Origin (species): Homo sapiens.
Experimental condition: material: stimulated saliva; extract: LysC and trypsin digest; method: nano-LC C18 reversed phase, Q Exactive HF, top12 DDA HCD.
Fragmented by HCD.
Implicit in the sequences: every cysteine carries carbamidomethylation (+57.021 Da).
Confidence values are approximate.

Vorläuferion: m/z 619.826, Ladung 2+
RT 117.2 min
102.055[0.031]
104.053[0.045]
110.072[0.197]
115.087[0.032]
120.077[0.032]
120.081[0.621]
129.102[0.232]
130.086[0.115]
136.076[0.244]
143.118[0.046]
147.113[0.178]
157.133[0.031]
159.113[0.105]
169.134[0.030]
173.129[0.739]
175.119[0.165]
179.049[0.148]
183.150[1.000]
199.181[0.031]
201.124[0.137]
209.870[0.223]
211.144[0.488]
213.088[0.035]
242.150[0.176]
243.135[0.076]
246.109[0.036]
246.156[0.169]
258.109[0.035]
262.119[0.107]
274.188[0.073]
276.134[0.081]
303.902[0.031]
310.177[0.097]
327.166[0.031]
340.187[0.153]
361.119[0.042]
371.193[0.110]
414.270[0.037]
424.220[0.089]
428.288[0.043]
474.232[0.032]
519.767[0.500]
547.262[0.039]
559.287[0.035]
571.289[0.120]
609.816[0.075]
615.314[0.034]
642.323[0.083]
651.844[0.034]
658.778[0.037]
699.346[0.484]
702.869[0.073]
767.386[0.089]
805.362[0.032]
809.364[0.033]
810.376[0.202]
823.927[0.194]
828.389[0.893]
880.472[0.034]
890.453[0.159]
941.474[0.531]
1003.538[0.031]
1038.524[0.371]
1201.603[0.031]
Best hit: SIPLQ[Deamidated]GAFNYK - very strong, 99%
PTMs: deamidation on Q5 | Theoretical neutral mass: 1237.6343 Da | Protein: Prolactin-inducible protein (PIP, P12273) | Protein's organism: Homo sapiens | Precursor neutral mass: 1237.637 Da | Order taken from the database: S1-I2
Explained peaks: immonium F 120.081, y1-H2O 129.102, y1-NH3 130.086, immonium Y 136.076, y1 147.113, a2 173.129, internal IP-CO 183.150, b2 201.124, internal IP 211.144, internal LQ[Deamidated] 243.135, internal Q[Deamidated]GA 258.109, internal FN 262.119, internal GAF 276.134, y2 310.177, internal PLQ[Deamidated] 340.187, internal LQ[Deamidated]GA 371.193, y3 424.220, y9++ 519.767, y4 571.289, internal PLQ[Deamidated]GAF 615.314, y5 642.323, y6 699.346, y7 828.389, y8 941.474, y9 1038.524